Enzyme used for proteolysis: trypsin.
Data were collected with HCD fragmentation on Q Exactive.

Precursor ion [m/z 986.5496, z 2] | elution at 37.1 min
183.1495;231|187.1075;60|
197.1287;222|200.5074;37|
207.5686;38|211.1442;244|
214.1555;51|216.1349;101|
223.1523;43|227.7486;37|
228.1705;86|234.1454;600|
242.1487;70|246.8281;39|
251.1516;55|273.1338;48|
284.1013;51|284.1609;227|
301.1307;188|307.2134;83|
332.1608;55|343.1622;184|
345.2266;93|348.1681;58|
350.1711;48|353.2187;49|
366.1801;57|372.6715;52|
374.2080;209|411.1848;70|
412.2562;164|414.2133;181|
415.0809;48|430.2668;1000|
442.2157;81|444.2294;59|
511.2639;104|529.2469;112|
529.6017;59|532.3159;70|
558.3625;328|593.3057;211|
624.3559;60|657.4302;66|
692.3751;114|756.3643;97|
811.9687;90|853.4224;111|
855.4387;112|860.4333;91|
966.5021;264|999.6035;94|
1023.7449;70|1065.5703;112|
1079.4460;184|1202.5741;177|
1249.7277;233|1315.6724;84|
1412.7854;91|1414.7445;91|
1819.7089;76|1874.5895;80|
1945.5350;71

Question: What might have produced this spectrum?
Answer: VSYPIYHIDNIVKPVSK, probability 99%

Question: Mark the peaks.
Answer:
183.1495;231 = internal-PI-CO|187.1075;60 = b2|
197.1287;222 = internal-PV|200.5074;37 = none|
207.5686;38 = none|211.1442;244 = internal-PI|
214.1555;51 = none|216.1349;101 = y2-H2O|
223.1523;43 = none|227.7486;37 = none|
228.1705;86 = internal-VK|234.1454;600 = y2|
242.1487;70 = none|246.8281;39 = none|
251.1516;55 = internal-HI|273.1338;48 = internal-YH-CO|
284.1013;51 = none|284.1609;227 = internal-PVS|
301.1307;188 = internal-YH|307.2134;83 = none|
332.1608;55 = b3-H2O|343.1622;184 = internal-IDN|
345.2266;93 = none|348.1681;58 = none|
350.1711;48 = b3|353.2187;49 = none|
366.1801;57 = internal-HID|372.6715;52 = none|
374.2080;209 = internal-YPI|411.1848;70 = none|
412.2562;164 = y4-H2O|414.2133;181 = internal-IYH|
415.0809;48 = none|430.2668;1000 = y4|
442.2157;81 = none|444.2294;59 = none|
511.2639;104 = internal-PIYH|529.2469;112 = none|
529.6017;59 = none|532.3159;70 = none|
558.3625;328 = y5|593.3057;211 = none|
624.3559;60 = internal-PIYHI|657.4302;66 = y6|
692.3751;114 = none|756.3643;97 = none|
811.9687;90 = y14++|853.4224;111 = none|
855.4387;112 = none|860.4333;91 = b7|
966.5021;264 = none|999.6035;94 = none|
1023.7449;70 = none|1065.5703;112 = none|
1079.4460;184 = none|1202.5741;177 = b10|
1249.7277;233 = y11|1315.6724;84 = b11|
1412.7854;91 = y12|1414.7445;91 = b12|
1819.7089;76 = none|1874.5895;80 = none|
1945.5350;71 = none

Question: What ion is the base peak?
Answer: Identity of m/z 430.2668: y4 - the last 4 residues (PVSK), charge 1+.

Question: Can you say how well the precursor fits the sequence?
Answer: Calculation gives m/z 986.5488, hence an error of +0.9 ppm.

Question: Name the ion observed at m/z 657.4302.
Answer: The m/z 657.4302 peak is y6, meaning the last 6 residues (VKPVSK), charge 1+.

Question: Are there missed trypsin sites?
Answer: None were missed.